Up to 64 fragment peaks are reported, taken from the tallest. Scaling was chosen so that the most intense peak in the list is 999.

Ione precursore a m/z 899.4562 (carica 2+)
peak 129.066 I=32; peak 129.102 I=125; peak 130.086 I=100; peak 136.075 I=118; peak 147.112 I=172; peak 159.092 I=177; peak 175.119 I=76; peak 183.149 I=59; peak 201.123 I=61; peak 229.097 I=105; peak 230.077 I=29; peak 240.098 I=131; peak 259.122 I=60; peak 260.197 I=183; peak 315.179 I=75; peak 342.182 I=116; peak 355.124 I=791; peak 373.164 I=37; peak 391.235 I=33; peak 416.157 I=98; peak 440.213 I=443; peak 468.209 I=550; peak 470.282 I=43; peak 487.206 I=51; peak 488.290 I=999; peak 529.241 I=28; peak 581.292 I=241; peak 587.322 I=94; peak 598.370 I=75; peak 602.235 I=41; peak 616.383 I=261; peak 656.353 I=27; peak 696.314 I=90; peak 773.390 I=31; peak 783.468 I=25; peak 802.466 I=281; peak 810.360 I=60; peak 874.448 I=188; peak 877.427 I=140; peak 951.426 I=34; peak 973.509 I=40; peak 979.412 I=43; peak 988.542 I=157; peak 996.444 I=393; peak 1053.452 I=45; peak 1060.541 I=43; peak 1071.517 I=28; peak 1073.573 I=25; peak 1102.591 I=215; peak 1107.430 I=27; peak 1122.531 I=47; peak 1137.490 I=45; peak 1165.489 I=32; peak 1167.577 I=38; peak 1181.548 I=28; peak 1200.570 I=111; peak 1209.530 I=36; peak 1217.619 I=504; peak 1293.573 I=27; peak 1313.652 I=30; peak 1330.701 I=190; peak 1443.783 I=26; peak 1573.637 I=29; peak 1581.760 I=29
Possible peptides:
  (-18.01)-EQDLLDNWWKPMLK | 75%
  something else | 25%
Precursor neutral mass: 1796.898 Da
Peaks accounted for: y1 (147.11), y2 (260.20), y3 (391.24), y4 (488.29), y5 (616.38), y6 (802.47), y7 (988.54), y8 (1102.59), y9 (1217.62), y10 (1330.70), y11 (1443.78), b2 (240.10), b3 (355.12), b4 (468.21), b5 (581.29), b6 (696.31), b7 (810.36), b8 (996.44), y1-H2O (129.10), y1-NH3 (130.09), y4-H2O (470.28), y9-NH3 (1200.57), y10-NH3 (1313.65), b8-NH3 (979.41), b9-NH3 (1165.49), b10-NH3 (1293.57), a4 (440.21), internal DN (230.08), internal WK (315.18), internal PML (342.18), internal WW (373.16), internal DNW (416.16), internal NWW (487.21), internal LDNW (529.24), internal DNWW (602.24), Imm-W (159.09)

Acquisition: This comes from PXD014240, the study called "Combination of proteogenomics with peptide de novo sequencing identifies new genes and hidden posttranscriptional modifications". The origin of the sample is Sordaria macrospora. Sample details: strain: R19027 (wild type); genotype: wild type; genome: PRJNA391581; material: mycelium; time: 7 days; medium: BMM liquid medium; method: trypsin digestion, pH 8. Enzyme used for proteolysis: trypsin.